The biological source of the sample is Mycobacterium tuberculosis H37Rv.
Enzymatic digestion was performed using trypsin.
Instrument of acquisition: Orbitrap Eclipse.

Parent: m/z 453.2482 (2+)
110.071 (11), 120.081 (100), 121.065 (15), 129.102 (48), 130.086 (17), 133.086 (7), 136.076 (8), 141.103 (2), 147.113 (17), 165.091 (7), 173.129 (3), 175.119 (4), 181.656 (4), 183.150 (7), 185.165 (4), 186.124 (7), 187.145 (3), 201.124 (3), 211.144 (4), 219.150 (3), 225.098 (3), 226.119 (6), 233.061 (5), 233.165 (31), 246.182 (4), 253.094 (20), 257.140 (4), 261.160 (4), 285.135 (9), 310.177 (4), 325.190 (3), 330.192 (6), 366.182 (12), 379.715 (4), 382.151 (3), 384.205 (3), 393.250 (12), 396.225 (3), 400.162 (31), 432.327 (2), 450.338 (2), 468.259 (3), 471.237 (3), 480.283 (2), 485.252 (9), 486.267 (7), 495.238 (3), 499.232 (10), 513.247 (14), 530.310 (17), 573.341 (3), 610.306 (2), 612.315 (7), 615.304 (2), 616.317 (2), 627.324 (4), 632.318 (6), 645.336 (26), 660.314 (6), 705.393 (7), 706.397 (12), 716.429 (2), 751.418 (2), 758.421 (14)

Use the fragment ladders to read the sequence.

The precursor ion at m/z 453.2482 carries charge 2+, so its neutral mass is 904.482 Da.

y series, reading in from the C-terminus, initial value water plus a proton (19.018):
y1 147.113: +128.095 = K
y2 246.182: +99.069 = V
y3 393.250: +147.068 = F
y4 530.310: +137.060 = H
y5 645.336: +115.026 = D
y6 758.421: +113.085 = L/I
Spacing between the final y ion and MH+: 147.07 = F

b ladder as read from the N-terminus, with a proton (1.007) as the base:
b2 261.160: +260.153 = a gap that could be F + L/I
b4 513.247: +252.087 = a gap that could be D + H
b5 660.314: +147.067 = F
What remains between the final b ion and the whole peptide (MH+, less water)? 227.16 = a gap that could be K + V

Result: FLDHFVK, 904.481 Da (calculated). The ladders do not distinguish L from I.

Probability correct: 99%
What each peak is:
110.07  imm H
120.08  imm F
129.10  y1-H2O
130.09  y1-NH3
147.11  y1
225.10  int. DH-CO
233.17  a2
246.18  y2
253.09  int. DH
257.14  int. HF-CO
261.16  b2
285.14  int. HF
379.72  y6^2+
384.21  int. HFV
393.25  y3
400.16  int. DHF
485.25  a4
495.24  b4-H2O
499.23  int. DHFV
513.25  b4
530.31  y4
627.32  y5-H2O
632.32  a5
645.34  y5
660.31  b5
758.42  y6